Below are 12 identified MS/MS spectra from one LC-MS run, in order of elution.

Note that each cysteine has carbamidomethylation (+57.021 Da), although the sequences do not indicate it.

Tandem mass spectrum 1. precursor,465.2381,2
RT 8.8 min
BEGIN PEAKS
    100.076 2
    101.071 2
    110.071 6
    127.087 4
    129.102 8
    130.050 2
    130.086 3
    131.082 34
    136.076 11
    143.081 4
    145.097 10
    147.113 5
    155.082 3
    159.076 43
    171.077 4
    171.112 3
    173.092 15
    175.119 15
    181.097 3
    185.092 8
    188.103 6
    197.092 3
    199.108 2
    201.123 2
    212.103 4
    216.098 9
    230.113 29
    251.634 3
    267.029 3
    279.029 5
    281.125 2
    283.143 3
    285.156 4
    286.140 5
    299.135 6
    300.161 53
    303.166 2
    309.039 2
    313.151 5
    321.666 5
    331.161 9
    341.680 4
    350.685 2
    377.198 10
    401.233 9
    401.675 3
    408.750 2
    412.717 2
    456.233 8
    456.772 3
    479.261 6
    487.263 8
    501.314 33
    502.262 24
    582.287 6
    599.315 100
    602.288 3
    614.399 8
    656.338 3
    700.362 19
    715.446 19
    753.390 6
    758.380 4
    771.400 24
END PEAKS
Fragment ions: 175.119 (y1), 502.262 (y4), 251.634 (y4²⁺), 599.315 (y5), 300.161 (y5²⁺), 700.362 (y6), 350.685 (y6²⁺), 771.400 (y7), 159.076 (b2), 230.113 (b3), 331.161 (b4), 582.287 (y5-NH3), 341.680 (y6-H2O²⁺), 753.390 (y7-H2O), 377.198 (y7-H2O²⁺), 412.717 (y8-H2O²⁺), 212.103 (b3-H2O), 313.151 (b4-H2O), 131.082 (a2), 303.166 (a4), 456.233 (prec-H2O²⁺), 143.081 (AA internal), 145.097 (AT-CO internal), 155.082 (AT-H2O internal), 171.112 (TP-CO internal), 173.092 (AT internal), 181.097 (TP-H2O internal), 199.108 (TP internal)
Ranking:
* SAATPPTER (0.99)
Calculated monoisotopic mass: 928.4614 Da | Mass error: +0.3 ppm | Neutral mass: 928.462 Da

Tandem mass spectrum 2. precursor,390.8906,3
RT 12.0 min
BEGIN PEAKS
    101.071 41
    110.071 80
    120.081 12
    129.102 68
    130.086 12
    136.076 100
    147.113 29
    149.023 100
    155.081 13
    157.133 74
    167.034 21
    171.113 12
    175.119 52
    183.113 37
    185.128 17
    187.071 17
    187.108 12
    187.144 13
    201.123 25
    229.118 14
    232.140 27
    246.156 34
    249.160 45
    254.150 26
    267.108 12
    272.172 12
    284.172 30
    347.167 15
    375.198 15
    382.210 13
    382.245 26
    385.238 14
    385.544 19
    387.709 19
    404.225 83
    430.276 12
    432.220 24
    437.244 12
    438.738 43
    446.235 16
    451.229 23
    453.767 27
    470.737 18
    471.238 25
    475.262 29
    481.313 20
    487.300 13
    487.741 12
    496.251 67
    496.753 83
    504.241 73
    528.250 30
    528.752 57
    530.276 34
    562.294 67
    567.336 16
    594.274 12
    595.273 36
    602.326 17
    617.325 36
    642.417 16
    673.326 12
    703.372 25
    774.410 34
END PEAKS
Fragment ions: 175.119 (y1), 404.225 (y4), 475.262 (y5), 562.294 (y6), 382.245 (b4), 481.313 (b5), 673.326 (y7-NH3), 183.113 (b4-NH3²⁺), 101.071 (imm. Q)
Ranking:
* KVPGVQSAGATR (0.99)
Calculated monoisotopic mass: 1169.6517 Da | Mass error: -1.4 ppm | Neutral mass: 1169.650 Da

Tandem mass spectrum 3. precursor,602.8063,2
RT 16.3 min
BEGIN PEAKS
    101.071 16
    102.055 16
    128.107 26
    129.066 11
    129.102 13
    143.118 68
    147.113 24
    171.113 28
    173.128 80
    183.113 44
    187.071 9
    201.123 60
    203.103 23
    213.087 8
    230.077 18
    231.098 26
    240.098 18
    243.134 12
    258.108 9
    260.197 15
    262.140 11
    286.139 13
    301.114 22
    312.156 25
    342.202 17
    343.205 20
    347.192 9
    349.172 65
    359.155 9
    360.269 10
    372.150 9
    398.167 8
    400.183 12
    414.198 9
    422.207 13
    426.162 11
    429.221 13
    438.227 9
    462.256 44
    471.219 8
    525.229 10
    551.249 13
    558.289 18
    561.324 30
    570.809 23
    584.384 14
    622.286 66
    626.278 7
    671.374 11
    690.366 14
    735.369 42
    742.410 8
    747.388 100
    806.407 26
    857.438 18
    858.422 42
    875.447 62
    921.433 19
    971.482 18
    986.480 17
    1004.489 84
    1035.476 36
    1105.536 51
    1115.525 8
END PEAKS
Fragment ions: 147.113 (y1), 262.140 (y2), 349.172 (y3), 462.256 (y4), 561.324 (y5), 690.366 (y6), 747.388 (y7), 875.447 (y8), 438.227 (y8²⁺), 1004.489 (y9), 1105.536 (y10), 201.123 (b2), 129.102 (y1-H2O), 857.438 (y8-H2O), 858.422 (y8-NH3), 429.221 (y8-H2O²⁺), 986.480 (y9-H2O), 183.113 (b2-H2O), 312.156 (b3-H2O), 626.278 (b6-H2O), 173.128 (a2), 187.071 (GE internal), 203.103 (TE-CO internal), 213.087 (TE-H2O internal), 231.098 (TE internal), 240.098 (EQ-H2O internal), 258.108 (EQ internal), 286.139 (GEV internal), 342.202 (EVI internal), 359.155 (TEQ internal), 414.198 (QGEV internal), 101.071 (imm. Q), 102.055 (imm. E)
Ranking:
* VTEQGEVISDK (0.99)
Calculated monoisotopic mass: 1203.5983 Da | Mass error: -0.2 ppm | Neutral mass: 1203.598 Da
Another precursor seems to contribute: AVNDAIAEM[Oxidation]QK (2+), giving 171.113 (b2), 400.183 (b4), 422.207 (y3), 471.219 (b5), 551.249 (y4), 622.286 (y5), 735.369 (y6), 806.407 (y7), 921.433 (y8), 1035.476 (y9)

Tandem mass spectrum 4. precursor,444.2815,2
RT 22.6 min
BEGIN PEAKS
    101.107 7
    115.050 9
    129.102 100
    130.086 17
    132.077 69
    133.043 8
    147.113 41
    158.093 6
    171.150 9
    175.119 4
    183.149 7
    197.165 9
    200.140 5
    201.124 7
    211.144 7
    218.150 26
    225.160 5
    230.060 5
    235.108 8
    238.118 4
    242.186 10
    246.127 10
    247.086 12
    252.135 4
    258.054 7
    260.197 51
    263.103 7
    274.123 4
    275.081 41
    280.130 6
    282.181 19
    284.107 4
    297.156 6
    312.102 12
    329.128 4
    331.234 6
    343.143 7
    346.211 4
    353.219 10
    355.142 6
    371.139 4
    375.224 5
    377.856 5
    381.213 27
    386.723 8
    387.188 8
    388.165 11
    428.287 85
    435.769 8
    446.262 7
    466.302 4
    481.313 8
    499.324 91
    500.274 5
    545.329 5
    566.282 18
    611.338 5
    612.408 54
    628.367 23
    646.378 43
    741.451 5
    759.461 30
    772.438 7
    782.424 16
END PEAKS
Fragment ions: 147.113 (y1), 260.197 (y2), 375.224 (y3), 446.262 (y4), 545.329 (y5), 646.378 (y6), 759.461 (y7), 242.186 (b2), 628.367 (b6), 741.451 (b7), 129.102 (y1-H2O), 130.086 (y1-NH3), 225.160 (b2-NH3), 611.338 (b6-NH3), 101.107 (a1), 435.769 (prec-NH3²⁺), 387.188 (TVAD internal)
Ranking:
* KLTVADLK (0.99)
Calculated monoisotopic mass: 886.5488 Da | Mass error: -0.4 ppm | Neutral mass: 886.548 Da

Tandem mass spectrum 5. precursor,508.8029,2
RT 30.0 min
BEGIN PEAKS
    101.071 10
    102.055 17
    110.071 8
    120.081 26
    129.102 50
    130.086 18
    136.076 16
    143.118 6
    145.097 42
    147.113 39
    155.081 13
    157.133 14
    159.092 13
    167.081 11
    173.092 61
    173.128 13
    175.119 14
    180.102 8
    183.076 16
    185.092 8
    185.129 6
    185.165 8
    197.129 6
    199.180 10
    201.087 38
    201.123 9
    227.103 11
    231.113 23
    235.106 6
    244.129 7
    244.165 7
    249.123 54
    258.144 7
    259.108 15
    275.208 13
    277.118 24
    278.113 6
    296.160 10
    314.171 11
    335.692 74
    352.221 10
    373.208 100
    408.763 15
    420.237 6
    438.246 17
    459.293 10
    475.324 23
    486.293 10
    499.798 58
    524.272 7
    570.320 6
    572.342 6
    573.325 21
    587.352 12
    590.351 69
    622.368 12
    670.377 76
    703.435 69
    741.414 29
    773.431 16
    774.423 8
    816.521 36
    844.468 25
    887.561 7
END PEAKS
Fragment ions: 147.113 (y1), 275.208 (y2), 475.324 (y4), 590.351 (y5), 703.435 (y6), 352.221 (y6²⁺), 816.521 (y7), 408.763 (y7²⁺), 887.561 (y8), 201.087 (b2), 314.171 (b3), 129.102 (y1-H2O), 130.086 (y1-NH3), 572.342 (y5-H2O), 573.325 (y5-NH3), 183.076 (b2-H2O), 296.160 (b3-H2O), 524.272 (b5-H2O), 102.055 (a1), 173.092 (a2), 499.798 (prec-H2O²⁺)
Ranking:
* EALLDSLKK (0.99)
Calculated monoisotopic mass: 1015.5914 Da | Mass error: -0.1 ppm | Neutral mass: 1015.591 Da

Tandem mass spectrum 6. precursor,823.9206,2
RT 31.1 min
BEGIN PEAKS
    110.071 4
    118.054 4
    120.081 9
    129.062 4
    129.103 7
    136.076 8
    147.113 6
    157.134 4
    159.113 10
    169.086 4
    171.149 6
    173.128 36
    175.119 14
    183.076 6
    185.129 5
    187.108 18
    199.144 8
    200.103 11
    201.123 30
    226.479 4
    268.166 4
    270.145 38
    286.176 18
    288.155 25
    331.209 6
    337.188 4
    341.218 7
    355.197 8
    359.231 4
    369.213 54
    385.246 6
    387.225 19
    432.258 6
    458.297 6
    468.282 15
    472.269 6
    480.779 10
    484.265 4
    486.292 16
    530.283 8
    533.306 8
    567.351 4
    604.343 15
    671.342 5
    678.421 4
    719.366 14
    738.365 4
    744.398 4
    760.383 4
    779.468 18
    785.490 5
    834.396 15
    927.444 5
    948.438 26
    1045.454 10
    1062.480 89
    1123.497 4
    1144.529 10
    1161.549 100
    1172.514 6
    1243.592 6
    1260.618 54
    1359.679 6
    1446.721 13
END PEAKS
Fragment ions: 175.119 (y1), 331.209 (y3), 432.258 (y4), 533.306 (y5), 604.343 (y6), 719.366 (y7), 834.396 (y8), 948.438 (y9), 1062.480 (y10), 1161.549 (y11), 1260.618 (y12), 1359.679 (y13), 1446.721 (y14), 201.123 (b2), 288.155 (b3), 387.225 (b4), 486.292 (b5), 1045.454 (y10-NH3), 1144.529 (y11-NH3), 1243.592 (y12-NH3), 671.342 (y13-H2O²⁺), 270.145 (b3-H2O), 369.213 (b4-H2O), 468.282 (b5-H2O), 567.351 (b6-H2O), 173.128 (a2), 359.231 (a4), 458.297 (a5), 159.113 (SV-CO internal), 171.149 (VV-CO internal), 187.108 (SV internal), 199.144 (VV internal), 268.166 (SVV-H2O internal), 286.176 (SVV internal), 385.246 (SVVV internal)
Ranking:
* SISVVVNNDDATTGVR (0.99)
Calculated monoisotopic mass: 1645.8271 Da | Mass error: -0.3 ppm | Neutral mass: 1645.827 Da

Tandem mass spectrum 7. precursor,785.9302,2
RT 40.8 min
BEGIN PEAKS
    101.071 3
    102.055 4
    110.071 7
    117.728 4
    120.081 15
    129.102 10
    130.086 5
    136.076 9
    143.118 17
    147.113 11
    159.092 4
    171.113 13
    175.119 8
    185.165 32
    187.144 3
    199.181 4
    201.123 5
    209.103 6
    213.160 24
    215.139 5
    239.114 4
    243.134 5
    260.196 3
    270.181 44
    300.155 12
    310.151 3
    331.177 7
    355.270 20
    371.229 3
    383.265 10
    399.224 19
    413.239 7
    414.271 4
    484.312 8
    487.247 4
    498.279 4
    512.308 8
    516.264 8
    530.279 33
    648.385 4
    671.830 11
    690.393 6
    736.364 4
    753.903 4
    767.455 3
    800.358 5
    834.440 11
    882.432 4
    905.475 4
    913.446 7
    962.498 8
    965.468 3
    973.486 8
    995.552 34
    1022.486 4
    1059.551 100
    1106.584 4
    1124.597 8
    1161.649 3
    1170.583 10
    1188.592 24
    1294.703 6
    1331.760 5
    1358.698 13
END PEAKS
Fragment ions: 147.113 (y1), 260.196 (y2), 834.440 (y7), 905.475 (y8), 962.498 (y9), 1059.551 (y10), 530.279 (y10²⁺), 1188.592 (y11), 1358.698 (y13), 213.160 (b2), 270.181 (b3), 383.265 (b4), 512.308 (b5), 129.102 (y1-H2O), 130.086 (y1-NH3), 355.270 (y3-H2O), 484.312 (y4-NH3), 995.552 (y10-CH4SO), 498.279 (y10-CH4SO²⁺), 1124.597 (y11-CH4SO), 1170.583 (y11-H2O), 1294.703 (y13-CH4SO), 185.165 (a2), 143.118 (GI-CO internal), 171.113 (GI internal), 215.139 (IE-CO internal), 243.134 (IE internal), 300.155 (GIE internal), 399.224 (VGIE internal), 101.071 (imm. Q), 102.055 (imm. E)
Ranking:
* IVGIEPGAGEM[Oxidation]QLLK (0.99)
Calculated monoisotopic mass: 1569.8436 Da | Mass error: +1.4 ppm | Neutral mass: 1569.846 Da

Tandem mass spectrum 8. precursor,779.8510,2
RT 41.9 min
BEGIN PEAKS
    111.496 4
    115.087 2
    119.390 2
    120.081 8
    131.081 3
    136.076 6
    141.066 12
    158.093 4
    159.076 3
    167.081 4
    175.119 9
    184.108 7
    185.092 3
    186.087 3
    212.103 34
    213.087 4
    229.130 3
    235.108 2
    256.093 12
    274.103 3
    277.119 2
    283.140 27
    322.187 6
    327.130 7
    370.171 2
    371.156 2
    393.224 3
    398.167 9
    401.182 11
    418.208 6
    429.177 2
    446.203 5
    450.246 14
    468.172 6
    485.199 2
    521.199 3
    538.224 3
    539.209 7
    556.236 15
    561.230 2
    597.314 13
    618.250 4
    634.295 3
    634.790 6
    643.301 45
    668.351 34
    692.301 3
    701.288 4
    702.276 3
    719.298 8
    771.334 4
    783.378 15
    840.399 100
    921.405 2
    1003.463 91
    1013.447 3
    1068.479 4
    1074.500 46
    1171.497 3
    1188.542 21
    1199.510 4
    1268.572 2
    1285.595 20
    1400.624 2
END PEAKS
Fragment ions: 175.119 (y1), 322.187 (y2), 393.224 (y3), 450.246 (y4), 597.314 (y5), 668.351 (y6), 783.378 (y7), 840.399 (y8), 1003.463 (y9), 1074.500 (y10), 1188.542 (y11), 1285.595 (y12), 643.301 (y12²⁺), 1400.624 (y13), 159.076 (b2), 274.103 (b3), 371.156 (b4), 485.199 (b5), 556.236 (b6), 719.298 (b7), 158.093 (y1-NH3), 1268.572 (y12-NH3), 634.295 (y12-H2O²⁺), 634.790 (y12-NH3²⁺), 692.301 (y13-NH3²⁺), 141.066 (b2-H2O), 256.093 (b3-H2O), 468.172 (b5-NH3), 538.224 (b6-H2O), 539.209 (b6-NH3), 701.288 (b7-H2O), 702.276 (b7-NH3), 131.081 (a2), 771.334 (prec-NH3²⁺), 184.108 (PN-CO internal), 185.092 (DP-CO internal), 186.087 (NA internal), 212.103 (PN internal), 213.087 (DP internal), 235.108 (AY internal), 283.140 (PNA internal), 327.130 (DPN internal), 398.167 (DPNA internal), 446.203 (PNAY internal), 618.250 (PNAYGD internal), 120.081 (imm. F), 136.076 (imm. Y)
Ranking:
* GTDPNAYGDAFGAFR (0.99)
Calculated monoisotopic mass: 1557.6848 Da | Mass error: +1.7 ppm | Neutral mass: 1557.687 Da

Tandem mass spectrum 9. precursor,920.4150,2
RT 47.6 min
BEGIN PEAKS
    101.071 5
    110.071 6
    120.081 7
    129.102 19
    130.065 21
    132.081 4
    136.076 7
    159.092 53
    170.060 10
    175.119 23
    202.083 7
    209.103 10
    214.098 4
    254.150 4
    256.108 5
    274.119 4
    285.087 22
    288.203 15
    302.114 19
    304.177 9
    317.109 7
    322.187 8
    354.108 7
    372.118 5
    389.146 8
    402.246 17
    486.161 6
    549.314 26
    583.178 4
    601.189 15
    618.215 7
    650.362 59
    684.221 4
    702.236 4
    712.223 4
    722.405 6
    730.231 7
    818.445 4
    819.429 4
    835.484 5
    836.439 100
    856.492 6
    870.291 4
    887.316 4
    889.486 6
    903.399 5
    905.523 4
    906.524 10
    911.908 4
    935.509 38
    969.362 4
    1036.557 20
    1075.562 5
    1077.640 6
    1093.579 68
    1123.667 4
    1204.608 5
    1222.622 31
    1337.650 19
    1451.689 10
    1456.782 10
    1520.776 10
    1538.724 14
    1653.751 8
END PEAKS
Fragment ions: 175.119 (y1), 288.203 (y2), 402.246 (y3), 549.314 (y4), 650.362 (y5), 836.439 (y6), 935.509 (y7), 1036.557 (y8), 1093.579 (y9), 1222.622 (y10), 1337.650 (y11), 1451.689 (y12), 1538.724 (y13), 1653.751 (y14), 302.114 (b2), 389.146 (b3), 618.215 (b5), 1075.562 (y9-H2O), 1204.608 (y10-H2O), 486.161 (b4-NH3), 601.189 (b5-NH3), 730.231 (b6-NH3), 887.316 (b8-H2O), 274.119 (a2), 911.908 (prec-NH3²⁺), 202.083 (SN internal), 317.109 (DSN internal), 120.081 (imm. F), 159.092 (imm. W)
Ranking:
* WDSNDEGTVWTFNLR (0.99)
Calculated monoisotopic mass: 1838.8224 Da | Mass error: -3.8 ppm | Neutral mass: 1838.815 Da

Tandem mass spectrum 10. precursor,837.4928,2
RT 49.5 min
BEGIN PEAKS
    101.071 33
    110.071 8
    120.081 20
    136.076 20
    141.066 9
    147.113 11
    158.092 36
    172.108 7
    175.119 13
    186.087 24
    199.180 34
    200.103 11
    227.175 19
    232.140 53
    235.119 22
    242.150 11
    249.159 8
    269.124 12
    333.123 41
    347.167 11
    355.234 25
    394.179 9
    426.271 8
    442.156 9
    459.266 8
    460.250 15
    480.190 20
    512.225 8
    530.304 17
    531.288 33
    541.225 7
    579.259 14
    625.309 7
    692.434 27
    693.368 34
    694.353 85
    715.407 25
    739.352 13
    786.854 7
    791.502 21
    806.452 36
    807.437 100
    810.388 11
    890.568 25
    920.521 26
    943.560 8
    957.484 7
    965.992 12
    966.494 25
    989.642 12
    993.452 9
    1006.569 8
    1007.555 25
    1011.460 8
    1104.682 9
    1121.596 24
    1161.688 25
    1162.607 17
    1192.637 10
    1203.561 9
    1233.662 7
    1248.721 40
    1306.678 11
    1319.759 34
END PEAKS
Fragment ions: 147.113 (y1), 692.434 (y6), 791.502 (y7), 890.568 (y8), 989.642 (y9), 1161.688 (y11), 1248.721 (y12), 1319.759 (y13), 227.175 (b2), 355.234 (b3), 426.271 (b4), 715.407 (y14-H2O²⁺), 199.180 (a2), 101.071 (imm. Q), 136.076 (imm. Y)
Ranking:
* LLQASGDVVVGYLLVK (0.99)
Calculated monoisotopic mass: 1672.9764 Da | Mass error: -3.2 ppm | Neutral mass: 1672.971 Da

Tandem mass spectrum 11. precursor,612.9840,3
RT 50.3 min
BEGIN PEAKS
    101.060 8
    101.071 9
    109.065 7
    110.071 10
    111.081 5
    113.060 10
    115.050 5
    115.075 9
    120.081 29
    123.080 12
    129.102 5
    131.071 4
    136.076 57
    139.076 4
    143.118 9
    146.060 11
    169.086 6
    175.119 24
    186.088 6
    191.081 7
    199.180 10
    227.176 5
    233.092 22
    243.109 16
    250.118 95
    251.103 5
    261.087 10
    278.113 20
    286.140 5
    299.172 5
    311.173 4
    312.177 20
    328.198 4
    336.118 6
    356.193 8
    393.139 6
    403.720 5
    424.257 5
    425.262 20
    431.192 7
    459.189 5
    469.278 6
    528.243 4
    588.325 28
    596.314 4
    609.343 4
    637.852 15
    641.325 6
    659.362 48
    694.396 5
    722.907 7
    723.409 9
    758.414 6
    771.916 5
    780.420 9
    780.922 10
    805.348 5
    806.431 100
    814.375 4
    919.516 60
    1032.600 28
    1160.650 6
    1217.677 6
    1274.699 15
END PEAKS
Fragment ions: 175.119 (y1), 312.177 (y2), 425.262 (y3), 588.325 (y4), 659.362 (y5), 806.431 (y6), 403.720 (y6²⁺), 919.516 (y7), 1032.600 (y8), 1160.650 (y9), 1217.677 (y10), 609.343 (y10²⁺), 1274.699 (y11), 637.852 (y11²⁺), 694.396 (y12²⁺), 722.907 (y13²⁺), 780.420 (y14²⁺), 278.113 (b2), 393.139 (b3), 805.348 (b8), 261.087 (b2-NH3), 250.118 (a2), 115.050 (GG internal), 186.088 (GQ internal), 199.180 (LL-CO internal), 227.176 (LL internal), 243.109 (GGQ internal), 286.140 (DGL internal), 299.172 (GQL internal), 336.118 (YDG internal), 356.193 (LGGQ internal), 101.071 (imm. Q), 110.071 (imm. H), 120.081 (imm. F), 136.076 (imm. Y), 723.409 (y13²⁺ iso1), 780.922 (y14²⁺ iso1)
Ranking:
* NYDGLGGQLLFAYLHR (0.99)
Calculated monoisotopic mass: 1835.9319 Da | Mass error: -0.9 ppm | Neutral mass: 1835.930 Da

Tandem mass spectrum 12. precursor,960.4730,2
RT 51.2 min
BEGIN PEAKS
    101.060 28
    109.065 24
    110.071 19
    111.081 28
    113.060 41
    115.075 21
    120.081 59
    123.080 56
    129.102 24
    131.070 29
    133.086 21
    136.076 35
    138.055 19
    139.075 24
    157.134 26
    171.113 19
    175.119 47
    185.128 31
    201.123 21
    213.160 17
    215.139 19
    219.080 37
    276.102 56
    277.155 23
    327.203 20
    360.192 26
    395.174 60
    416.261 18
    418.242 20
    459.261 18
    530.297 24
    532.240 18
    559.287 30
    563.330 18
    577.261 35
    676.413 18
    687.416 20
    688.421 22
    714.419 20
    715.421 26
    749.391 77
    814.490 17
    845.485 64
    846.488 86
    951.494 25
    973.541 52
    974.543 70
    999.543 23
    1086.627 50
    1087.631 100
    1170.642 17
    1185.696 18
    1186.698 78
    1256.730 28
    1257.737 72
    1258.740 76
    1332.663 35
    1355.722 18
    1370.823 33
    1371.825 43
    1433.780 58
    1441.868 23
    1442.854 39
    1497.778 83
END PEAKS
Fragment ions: 175.119 (y1), 416.261 (y4), 563.330 (y5), 676.413 (y6), 1170.642 (y10), 1497.778 (y13), 749.391 (y13²⁺), 219.080 (b2), 276.102 (b3), 1433.780 (y13-CH4SO), 120.081 (imm. F)
Ranking:
* AM[Oxidation]GFPTEM[Oxidation]FTVLFALGR (0.99)
Calculated monoisotopic mass: 1918.9321 Da | Mass error: -0.4 ppm | Neutral mass: 1918.931 Da

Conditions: The peptides result from digestion with trypsin. These are HCD spectra acquired on Orbitrap Exploris 480.